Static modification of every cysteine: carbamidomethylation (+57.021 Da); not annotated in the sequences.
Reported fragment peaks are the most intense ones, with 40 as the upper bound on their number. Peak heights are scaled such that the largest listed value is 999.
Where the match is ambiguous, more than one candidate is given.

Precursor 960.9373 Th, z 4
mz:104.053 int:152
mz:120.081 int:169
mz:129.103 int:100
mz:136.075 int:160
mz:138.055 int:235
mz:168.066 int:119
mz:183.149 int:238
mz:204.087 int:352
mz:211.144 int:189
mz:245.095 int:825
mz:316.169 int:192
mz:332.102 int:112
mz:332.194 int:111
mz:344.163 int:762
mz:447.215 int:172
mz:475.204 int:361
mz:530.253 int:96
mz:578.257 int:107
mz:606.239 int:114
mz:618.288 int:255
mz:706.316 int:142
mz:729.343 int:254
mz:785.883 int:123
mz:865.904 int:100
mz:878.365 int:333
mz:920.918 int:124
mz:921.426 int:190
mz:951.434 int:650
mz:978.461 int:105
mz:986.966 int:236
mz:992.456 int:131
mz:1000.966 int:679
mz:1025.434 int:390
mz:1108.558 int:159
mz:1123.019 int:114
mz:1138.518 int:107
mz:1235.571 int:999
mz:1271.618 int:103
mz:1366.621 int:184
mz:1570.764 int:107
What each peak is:
* 447.215 = y4
* 578.257 = y5 +M
* 706.316 = y6 +Q
* 878.365 = y8 +GD
* 1025.434 = y9 +F
* 1138.518 = y10 +L
* 1235.571 = y11 +P
* 618.288 = y11^2+
* 1366.621 = y12 +M
* 920.918 = y16^2+
* 332.194 = b3 +AFI
* 1108.558 = b11
* 1271.618 = b12 +Y
* 729.343 = b14^2+ +EG
* 1570.764 = b15 +I
* 785.883 = b15^2+
* 865.904 = b16^2+ +C
* 951.434 = b18^2+ +NG
* 1000.966 = b19^2+ +V
* 1123.019 = b21^2+ +PM(ox)
* 129.103 = y1-H2O
* 992.456 = b19-NH3^2+
* 183.149 = int. PL-CO
* 211.144 = int. PL
* 245.095 = int. PM(ox)
* 332.102 = int. CNG
* 344.163 = int. VPM(ox)
* 475.204 = int. PM(ox)VM
* 104.053 = imm(M)
* 120.081 = imm(F)
* 136.075 = imm(Y)
* 921.426 = y16^2+ M+1
Sequence: AFITHSGSHGIYEGICNGVPM(ox)VMMPLFGDQMDNAK
How sure: 70%
Runners-up: AFITHSGSHGIYEGICNGVPMVM(ox)MPLFGDQMDNAK (25%)

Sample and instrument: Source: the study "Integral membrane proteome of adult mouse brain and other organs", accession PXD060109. The specimen is from Mus musculus. Recorded for this sample: genotype: wild type; material: intestine; extract: integral membrane fraction (carbonate-extracted); time: adult. Protease used: trypsin.